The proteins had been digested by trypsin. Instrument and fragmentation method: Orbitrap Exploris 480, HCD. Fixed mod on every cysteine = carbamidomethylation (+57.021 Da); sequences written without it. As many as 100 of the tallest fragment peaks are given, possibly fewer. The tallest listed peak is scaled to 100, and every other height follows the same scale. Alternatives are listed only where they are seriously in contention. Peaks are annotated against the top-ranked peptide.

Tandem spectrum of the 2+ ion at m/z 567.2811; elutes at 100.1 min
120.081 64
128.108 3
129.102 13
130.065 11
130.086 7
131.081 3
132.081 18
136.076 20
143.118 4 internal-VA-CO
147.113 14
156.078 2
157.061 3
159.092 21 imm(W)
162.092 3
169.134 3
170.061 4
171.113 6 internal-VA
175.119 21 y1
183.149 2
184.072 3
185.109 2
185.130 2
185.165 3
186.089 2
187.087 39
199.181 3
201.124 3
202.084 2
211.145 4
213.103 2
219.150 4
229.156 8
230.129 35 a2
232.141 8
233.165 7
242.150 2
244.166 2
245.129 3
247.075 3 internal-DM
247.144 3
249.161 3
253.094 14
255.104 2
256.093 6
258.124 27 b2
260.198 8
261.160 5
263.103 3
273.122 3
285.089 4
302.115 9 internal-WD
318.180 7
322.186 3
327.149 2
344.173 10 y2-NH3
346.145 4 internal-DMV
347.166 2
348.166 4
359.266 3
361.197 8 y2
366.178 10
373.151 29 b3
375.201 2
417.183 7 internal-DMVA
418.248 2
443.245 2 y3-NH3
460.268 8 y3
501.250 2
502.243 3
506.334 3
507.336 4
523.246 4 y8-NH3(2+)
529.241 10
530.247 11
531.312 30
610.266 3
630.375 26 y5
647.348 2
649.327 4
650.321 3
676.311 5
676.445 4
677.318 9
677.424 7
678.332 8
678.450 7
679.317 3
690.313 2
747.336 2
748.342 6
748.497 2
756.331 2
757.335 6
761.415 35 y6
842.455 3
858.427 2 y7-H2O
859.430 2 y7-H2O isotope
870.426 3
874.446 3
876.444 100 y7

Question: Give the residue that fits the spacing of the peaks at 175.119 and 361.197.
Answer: A difference of 186.078 is observed; it matches tryptophan (W), residue mass 186.079.

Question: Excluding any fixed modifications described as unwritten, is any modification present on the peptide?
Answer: No modifications to list.

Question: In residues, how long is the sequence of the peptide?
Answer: The peptide has 9 residues.

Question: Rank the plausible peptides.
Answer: AWDMVAVWR [firm]

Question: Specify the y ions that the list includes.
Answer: y1, y2, y3, y5, y6 and y7.

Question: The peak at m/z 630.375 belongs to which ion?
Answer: The ion y5 accounts for m/z 630.375: the last 5 residues (VAVWR), charge 1+.